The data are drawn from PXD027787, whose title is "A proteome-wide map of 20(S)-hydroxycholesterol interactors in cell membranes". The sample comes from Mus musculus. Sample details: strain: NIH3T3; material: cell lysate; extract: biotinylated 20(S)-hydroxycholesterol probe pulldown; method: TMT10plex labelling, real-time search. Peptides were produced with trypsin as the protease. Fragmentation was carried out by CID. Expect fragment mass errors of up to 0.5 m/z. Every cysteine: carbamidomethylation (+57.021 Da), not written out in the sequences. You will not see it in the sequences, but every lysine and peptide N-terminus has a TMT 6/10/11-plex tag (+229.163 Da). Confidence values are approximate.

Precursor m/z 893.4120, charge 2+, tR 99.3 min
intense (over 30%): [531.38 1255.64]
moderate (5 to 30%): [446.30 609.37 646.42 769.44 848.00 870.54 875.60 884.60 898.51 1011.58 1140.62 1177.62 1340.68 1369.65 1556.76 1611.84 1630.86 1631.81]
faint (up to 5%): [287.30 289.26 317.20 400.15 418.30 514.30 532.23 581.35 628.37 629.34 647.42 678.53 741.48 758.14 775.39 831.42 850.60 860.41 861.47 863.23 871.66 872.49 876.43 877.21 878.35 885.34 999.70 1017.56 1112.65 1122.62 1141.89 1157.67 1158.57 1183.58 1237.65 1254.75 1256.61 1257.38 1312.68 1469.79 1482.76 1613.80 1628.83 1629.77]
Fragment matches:
ion	m/z
y5	531.38
y6	646.42
y7	775.39
y9	1017.56
y10	1177.62
y11	1340.68
y12	1469.79
b1	317.20
b2	446.30
b3	609.37
b4	769.44
b5	898.51
b6	1011.58
b7	1140.62
b8	1255.64
b9	1312.68
b10	1369.65
b11	1482.76
b12	1611.84
y6-H2O	628.37
y9-H2O	999.70
b7-H2O	1122.62
b8-H2O	1237.65
a1	289.26
a2	418.30
a4	741.48
parent-H2O++	884.60
y5 M+1	532.23
y6 M+1	647.42
b8 M+1	1256.61
Best match: SEYCELEDGGLER
P(correct): 99%
Molecular formula: C71[13C]4H117N18[15N]O29S
Theoretical neutral mass: 1784.8090 Da
Mass error: +0.3 ppm
Intensity explained: 77%
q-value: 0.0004
Neutral mass: 1784.809 Da